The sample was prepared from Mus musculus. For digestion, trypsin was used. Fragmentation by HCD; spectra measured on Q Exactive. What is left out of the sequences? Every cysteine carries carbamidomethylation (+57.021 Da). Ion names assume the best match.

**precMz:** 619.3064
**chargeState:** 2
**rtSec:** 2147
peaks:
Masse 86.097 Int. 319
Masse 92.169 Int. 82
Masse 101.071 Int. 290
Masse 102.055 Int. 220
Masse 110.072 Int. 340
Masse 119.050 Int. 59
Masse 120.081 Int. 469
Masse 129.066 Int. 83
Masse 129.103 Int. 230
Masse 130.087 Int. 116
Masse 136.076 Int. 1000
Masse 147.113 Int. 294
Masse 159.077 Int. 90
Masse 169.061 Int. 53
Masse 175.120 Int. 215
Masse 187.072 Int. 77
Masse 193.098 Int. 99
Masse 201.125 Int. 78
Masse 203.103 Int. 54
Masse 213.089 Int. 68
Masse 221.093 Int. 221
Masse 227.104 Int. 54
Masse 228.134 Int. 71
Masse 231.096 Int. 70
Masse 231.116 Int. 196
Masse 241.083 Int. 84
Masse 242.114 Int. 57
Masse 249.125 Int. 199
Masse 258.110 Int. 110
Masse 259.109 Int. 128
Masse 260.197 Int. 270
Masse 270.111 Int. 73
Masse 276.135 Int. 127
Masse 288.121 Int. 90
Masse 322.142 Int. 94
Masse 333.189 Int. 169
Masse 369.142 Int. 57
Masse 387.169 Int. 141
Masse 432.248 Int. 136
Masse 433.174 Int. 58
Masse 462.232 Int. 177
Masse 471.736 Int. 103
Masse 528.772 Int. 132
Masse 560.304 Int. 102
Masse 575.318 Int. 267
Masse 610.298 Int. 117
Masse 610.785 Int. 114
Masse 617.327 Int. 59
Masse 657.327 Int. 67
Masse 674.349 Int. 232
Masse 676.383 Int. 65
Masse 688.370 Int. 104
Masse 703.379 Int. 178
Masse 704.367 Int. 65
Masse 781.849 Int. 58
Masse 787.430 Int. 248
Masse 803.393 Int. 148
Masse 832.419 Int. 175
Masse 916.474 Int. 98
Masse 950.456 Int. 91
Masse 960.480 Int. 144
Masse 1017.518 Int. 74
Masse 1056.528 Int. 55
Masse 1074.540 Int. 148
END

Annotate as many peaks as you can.
- 147.113: y1
- 260.197: y2
- 432.248: y4
- 560.304: y5
- 674.349: y6
- 787.430: y7
- 916.474: y8
- 1017.518: y9
- 1074.540: y10
- 221.093: b2
- 322.142: b3
- 129.103: y1-H2O
- 130.087: y1-NH3
- 657.327: y6-NH3
- 1056.528: y10-H2O
- 528.772: y10-H2O++
- 433.174: b4-H2O
- 193.098: a2
- 610.298: prec-H2O++
- 610.785: prec-NH3++
- 159.077: internal GT
- 203.103: internal TE-CO
- 213.089: internal TE-H2O
- 228.134: internal LN
- 231.096: internal TE
- 270.111: internal GTE-H2O
- 288.121: internal GTE
- 86.097: L/I immonium
- 101.071: Q immonium
- 102.055: E immonium
- 136.076: Y immonium

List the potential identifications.
YGTELNQGDLK (prob. 0.99)

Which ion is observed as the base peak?
At m/z 136.076: Y immonium, corresponding to the immonium ion of tyrosine.

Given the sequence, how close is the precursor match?
The mass error is -0.3 ppm, as the calculated m/z is 619.3066.